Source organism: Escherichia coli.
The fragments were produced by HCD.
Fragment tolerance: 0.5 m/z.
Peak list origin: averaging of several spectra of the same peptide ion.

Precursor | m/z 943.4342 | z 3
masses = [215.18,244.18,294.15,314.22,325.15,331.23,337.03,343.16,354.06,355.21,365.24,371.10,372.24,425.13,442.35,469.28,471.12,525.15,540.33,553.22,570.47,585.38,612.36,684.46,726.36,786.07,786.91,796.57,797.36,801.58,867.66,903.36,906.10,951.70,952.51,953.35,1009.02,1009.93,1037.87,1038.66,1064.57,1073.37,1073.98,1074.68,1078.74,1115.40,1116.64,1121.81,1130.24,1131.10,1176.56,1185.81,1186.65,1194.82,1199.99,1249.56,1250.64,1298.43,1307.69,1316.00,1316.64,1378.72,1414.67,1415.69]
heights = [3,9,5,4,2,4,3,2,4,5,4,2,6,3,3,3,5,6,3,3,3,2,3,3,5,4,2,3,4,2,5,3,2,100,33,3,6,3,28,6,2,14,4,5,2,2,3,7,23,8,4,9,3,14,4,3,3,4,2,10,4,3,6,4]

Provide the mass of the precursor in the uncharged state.
The neutral mass is 2827.281 Da, from (m/z − 1.00728) × 3.

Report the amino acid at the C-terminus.
Lysine, symbol K.

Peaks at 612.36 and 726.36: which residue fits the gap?
With a residue mass of 114.04, asparagine (N) matches the gap of 114.00.

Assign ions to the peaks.
| m/z | ion |
|---|---|
| 294.15 | y2 |
| 365.24 | y3 |
| 612.36 | y5 |
| 726.36 | y6 |
| 797.36 | y7 |
| 1115.40 | y10 |
| 786.07 | y14++ |
| 951.70 | y17++ |
| 1009.02 | y18++ |
| 1037.87 | y19++ |
| 1073.37 | y20++ |
| 1130.24 | y21++ |
| 1316.00 | y24++ |
| 314.22 | b3 |
| 442.35 | b4 |
| 684.46 | b6 |
| 1185.81 | y22-NH3++ |
| 553.22 | b5-NH3 |

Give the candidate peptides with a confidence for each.
1. VVDQQNAGDPAYRPMAGNFANSC(cam)AFK | confident